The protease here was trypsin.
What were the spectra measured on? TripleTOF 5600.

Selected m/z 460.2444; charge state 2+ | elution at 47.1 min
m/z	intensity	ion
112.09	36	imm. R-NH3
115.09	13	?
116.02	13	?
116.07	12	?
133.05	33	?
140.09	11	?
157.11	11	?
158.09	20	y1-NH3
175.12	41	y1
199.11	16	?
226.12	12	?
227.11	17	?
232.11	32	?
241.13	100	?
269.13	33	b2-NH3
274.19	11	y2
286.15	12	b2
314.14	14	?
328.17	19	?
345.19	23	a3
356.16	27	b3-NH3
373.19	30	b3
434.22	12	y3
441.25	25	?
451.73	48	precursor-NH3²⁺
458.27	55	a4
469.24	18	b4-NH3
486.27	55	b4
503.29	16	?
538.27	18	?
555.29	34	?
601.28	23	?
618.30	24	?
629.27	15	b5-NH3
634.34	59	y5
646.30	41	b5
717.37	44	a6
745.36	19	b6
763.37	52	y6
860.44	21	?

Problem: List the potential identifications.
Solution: RESLC[Carbamidomethyl]VR (99%)

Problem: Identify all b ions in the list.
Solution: b2, b3, b4, b5 and b6.